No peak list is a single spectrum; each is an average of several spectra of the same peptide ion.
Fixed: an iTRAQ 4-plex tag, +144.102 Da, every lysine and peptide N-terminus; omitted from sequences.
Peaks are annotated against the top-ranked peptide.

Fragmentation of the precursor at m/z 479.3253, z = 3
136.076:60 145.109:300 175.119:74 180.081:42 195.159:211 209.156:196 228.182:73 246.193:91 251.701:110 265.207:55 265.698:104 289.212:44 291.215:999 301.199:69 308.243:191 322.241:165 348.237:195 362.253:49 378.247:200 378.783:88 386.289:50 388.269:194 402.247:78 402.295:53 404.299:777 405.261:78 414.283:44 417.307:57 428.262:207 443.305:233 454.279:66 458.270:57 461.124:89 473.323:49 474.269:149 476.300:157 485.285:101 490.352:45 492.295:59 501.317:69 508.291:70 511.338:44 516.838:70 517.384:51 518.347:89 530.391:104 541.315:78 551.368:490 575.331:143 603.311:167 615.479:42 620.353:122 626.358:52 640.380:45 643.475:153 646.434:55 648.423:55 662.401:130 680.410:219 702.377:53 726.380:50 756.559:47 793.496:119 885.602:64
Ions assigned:
291.215 y1 +K
404.299 y2 +L
551.368 y3 +F
680.410 y4 +E
793.496 y5 +L
417.307 b1 +K
209.156 b1²⁺
530.391 b2 +L
265.698 b2²⁺
643.475 b3 +L
322.241 b3²⁺
756.559 b4 +L
378.783 b4²⁺
885.602 b5 +E
443.305 b5²⁺
516.838 b6²⁺ +F
386.289 y2-H2O
662.401 y4-H2O
615.479 a3
473.323 parent-H2O³⁺
145.109 cleaved tag
Proposed peptide: KLLLEFLK
Match confidence: confident
Modified residues: only the fixed ones; Theoretical neutral mass: 1434.9539 Da; Explained intensity: 53%; Bond coverage: 7 of 7; Residues whose order the peaks leave open: none

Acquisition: The origin of the sample is Plasmodium falciparum. Fragmentation | HCD.